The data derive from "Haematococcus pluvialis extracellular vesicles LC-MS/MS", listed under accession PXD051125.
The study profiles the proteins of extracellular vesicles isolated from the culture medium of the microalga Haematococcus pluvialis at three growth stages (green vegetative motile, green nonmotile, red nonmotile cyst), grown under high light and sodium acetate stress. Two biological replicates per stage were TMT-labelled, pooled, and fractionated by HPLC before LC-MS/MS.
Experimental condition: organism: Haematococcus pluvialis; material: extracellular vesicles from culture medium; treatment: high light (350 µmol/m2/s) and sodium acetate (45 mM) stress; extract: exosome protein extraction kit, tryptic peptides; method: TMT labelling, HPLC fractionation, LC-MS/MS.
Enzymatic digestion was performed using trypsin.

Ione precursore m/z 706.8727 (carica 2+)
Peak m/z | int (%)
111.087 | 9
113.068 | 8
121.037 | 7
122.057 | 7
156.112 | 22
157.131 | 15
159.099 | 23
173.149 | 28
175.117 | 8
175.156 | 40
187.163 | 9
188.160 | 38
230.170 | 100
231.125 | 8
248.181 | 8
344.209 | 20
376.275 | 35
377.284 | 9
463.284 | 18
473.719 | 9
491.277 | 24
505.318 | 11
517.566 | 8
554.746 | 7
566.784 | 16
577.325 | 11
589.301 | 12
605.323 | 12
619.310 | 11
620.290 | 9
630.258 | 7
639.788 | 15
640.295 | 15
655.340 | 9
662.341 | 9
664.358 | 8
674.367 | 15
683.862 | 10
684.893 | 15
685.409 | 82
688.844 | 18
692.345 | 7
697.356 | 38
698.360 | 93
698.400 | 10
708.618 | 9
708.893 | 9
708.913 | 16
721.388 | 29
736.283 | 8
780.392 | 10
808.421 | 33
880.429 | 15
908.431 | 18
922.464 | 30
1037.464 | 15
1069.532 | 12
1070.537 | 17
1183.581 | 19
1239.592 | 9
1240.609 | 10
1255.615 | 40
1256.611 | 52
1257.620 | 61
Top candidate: [+229.1629]-NFNSSEEK[+229.1629]
Confidence: 0.99
Monoisotopic mass: 1411.7349 Da | Precursor mass error: -2.9 ppm | Share of listed intensity explained: 38% | Protein: PsbP domain-containing protein (HaLaN_28814, A0A6A0AB45) | Location: 74-81 | Neutral mass: 1411.731 Da | Stretches of unproven order: S5-E6
Fragment annotation:
| m/z | ion |
|---|---|
| 230.170 | intact tag |
| 698.360 | precursor-NH3++ |
| 376.275 | y1 |
| 808.421 | y5 |
| 922.464 | y6 |
| 721.388 | y4 |
| 491.277 | b2 |
| 344.209 | b1 |
| 463.284 | a2 |
| 908.431 | b6 |
| 1037.464 | b7 |
| 880.429 | a6 |
| 1069.532 | y7 |
| 605.323 | b3 |
| 505.318 | y2 |
| 577.325 | a3 |
| 664.358 | a4 |
| 692.345 | b4 |